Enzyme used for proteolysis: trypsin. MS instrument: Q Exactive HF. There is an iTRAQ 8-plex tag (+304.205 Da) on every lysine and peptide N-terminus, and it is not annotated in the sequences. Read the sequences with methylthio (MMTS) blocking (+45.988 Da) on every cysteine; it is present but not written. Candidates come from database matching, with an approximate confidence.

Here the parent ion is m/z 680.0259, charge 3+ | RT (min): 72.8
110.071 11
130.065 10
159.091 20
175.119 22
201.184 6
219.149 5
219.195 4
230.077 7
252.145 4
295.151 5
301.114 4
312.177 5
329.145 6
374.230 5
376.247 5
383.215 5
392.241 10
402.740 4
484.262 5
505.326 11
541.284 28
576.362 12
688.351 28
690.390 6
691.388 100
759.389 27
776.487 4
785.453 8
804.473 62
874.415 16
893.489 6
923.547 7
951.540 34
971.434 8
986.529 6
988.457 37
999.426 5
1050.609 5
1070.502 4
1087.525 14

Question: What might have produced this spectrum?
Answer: SLADLFVNDAFGTAHR [0.99]

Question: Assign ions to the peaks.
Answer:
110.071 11 imm. H
130.065 10 ?
159.091 20 ?
175.119 22 y1
201.184 6 ?
219.149 5 ?
219.195 4 ?
230.077 7 internal ND
252.145 4 ?
295.151 5 y2-NH3
301.114 4 internal NDA
312.177 5 y2
329.145 6 internal VND
374.230 5 ?
376.247 5 ?
383.215 5 y3
392.241 10 b1
402.740 4 ?
484.262 5 y4
505.326 11 b2
541.284 28 y5
576.362 12 b3
688.351 28 y6
690.390 6 ?
691.388 100 b4
759.389 27 y7
776.487 4 ?
785.453 8 ?
804.473 62 b5
874.415 16 y8
893.489 6 ?
923.547 7 a6
951.540 34 b6
971.434 8 y9-NH3
986.529 6 ?
988.457 37 y9
999.426 5 ?
1050.609 5 b7
1070.502 4 y10-NH3
1087.525 14 y10

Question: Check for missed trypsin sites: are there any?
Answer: No site was missed.

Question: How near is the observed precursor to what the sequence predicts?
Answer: That is an error of -1.4 ppm, since the calculated m/z is 680.0268.